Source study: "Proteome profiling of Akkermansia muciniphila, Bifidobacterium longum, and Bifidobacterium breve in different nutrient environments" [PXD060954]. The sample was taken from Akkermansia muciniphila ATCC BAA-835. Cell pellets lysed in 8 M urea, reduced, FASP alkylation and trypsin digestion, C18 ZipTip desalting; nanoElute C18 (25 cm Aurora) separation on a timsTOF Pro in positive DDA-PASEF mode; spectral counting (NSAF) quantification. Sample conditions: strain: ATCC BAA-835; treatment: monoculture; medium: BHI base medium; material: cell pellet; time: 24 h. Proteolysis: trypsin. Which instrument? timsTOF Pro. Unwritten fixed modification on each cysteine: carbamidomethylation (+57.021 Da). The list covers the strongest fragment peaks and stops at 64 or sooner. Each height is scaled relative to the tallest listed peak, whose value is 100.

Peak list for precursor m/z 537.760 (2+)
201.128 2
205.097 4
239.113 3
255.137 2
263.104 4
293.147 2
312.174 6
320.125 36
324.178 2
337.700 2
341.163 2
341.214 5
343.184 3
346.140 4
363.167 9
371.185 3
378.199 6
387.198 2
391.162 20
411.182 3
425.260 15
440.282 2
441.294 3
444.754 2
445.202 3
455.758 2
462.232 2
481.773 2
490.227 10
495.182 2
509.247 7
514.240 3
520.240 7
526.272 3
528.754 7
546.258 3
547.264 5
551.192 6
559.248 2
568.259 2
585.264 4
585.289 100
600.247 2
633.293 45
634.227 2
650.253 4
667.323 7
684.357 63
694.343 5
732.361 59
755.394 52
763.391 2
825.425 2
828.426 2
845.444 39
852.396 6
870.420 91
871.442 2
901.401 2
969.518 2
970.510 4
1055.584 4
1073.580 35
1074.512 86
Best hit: GFDAVCIHR - 99%
Chemical formula: C46H71N15O13S; Calculated monoisotopic mass: 1073.5076 Da; Share of listed intensity explained: 64%; Cleavages seen: 7 of 8; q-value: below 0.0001; Protein's organism: Akkermansia muciniphila; Observed mass: 1073.505 Da; Residues the ladder does not order: H8-R9
Annotation:
205.097	b2
293.147	y4^2
312.174	y2
320.125	b3
363.167	a4
378.199	y6^2
391.162	b4
411.182	int. CIH
425.260	y3
462.232	a5
490.227	b5
509.247	y8^2
528.754	p-H2O^2
568.259	y4-NH3
585.289	y4
650.253	b6
667.323	y5-NH3
684.357	y5
755.394	y6
870.420	y7
1074.512	p